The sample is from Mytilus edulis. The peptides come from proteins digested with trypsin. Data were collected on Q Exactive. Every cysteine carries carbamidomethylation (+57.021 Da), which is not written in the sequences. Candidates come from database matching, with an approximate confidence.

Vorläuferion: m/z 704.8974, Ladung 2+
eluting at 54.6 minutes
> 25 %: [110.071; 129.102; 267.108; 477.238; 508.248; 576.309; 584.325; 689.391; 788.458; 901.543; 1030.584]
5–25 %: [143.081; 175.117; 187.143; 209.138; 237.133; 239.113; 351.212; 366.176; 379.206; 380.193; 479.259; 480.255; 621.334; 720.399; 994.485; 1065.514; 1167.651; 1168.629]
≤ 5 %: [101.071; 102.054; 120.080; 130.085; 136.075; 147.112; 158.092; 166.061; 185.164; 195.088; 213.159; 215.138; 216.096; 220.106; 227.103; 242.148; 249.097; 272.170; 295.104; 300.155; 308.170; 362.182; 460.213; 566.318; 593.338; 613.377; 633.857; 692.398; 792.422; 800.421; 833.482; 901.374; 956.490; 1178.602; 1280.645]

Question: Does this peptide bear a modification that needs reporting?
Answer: No, there is none to report.

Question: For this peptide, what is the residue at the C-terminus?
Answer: Arginine [R].

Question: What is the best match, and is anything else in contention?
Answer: AAVHEIVLVGGSTR, 0.99

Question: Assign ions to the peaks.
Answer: imm(E) 102.054; imm(H) 110.071; b2 143.081; y1-NH3 158.092; y1 175.117; int(IV-CO) 185.164; int(VH-CO) 209.138; int(IV) 213.159; int(VH) 237.133; int(HE-CO) 239.113; b3 242.148; int(HE-H2O) 249.097; int(HE) 267.108; int(AVH) 308.170; a4 351.212; int(HEI-H2O) 362.182; int(VHE) 366.176; b4 379.206; int(HEI) 380.193; y5-NH3 460.213; y5 477.238; int(VHEI) 479.259; a5 480.255; b5 508.248; y6 576.309; y11²⁺ 584.325; a6 593.338; b6 621.334; y12²⁺ 633.857; y7 689.391; b7 720.399; y8 788.458; b8 833.482; y9 901.543; y10 1030.584; y11 1167.651